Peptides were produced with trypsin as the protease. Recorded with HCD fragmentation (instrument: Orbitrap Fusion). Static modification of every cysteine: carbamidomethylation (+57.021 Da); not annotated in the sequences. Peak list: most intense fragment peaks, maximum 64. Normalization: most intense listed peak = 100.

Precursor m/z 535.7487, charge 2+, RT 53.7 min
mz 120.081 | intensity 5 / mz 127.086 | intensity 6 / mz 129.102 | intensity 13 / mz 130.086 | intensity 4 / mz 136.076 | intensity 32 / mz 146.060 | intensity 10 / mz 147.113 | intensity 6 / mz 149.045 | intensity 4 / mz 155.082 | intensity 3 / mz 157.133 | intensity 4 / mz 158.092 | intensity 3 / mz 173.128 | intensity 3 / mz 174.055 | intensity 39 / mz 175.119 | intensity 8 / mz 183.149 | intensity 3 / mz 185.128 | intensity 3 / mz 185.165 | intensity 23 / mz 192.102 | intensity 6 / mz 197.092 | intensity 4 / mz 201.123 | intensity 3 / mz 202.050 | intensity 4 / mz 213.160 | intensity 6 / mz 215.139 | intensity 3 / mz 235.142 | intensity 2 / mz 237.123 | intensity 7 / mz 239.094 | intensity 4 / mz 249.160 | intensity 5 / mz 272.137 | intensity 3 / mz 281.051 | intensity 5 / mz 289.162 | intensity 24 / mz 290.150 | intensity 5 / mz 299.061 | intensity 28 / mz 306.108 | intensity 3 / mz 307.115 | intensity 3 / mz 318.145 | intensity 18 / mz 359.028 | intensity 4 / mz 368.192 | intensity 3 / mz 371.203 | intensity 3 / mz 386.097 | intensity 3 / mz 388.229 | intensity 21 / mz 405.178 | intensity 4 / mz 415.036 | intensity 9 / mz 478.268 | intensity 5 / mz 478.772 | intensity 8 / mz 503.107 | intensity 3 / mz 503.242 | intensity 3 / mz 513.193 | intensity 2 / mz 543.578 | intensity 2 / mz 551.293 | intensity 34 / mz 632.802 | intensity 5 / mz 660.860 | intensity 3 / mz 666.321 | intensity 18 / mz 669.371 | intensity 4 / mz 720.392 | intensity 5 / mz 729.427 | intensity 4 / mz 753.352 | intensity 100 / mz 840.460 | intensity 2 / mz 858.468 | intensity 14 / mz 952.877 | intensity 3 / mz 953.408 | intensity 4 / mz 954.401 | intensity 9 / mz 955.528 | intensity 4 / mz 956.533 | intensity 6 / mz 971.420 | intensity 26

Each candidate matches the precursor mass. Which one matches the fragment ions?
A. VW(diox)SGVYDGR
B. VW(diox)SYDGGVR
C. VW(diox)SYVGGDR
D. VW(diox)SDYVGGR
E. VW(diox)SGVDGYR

D, which is VW(diox)SDYVGGR.

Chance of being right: 90%
Peaks accounted for:
136.076	imm Y
158.092	y1-NH3
175.119	y1
272.137	y3-NH3
289.162	y3
290.150	a2
306.108	internal W(diox)S
318.145	b2
371.203	y4-NH3
388.229	y4
405.178	b3
551.293	y5
666.321	y6
753.352	y7
953.408	y8-H2O
954.401	y8-NH3
971.420	y8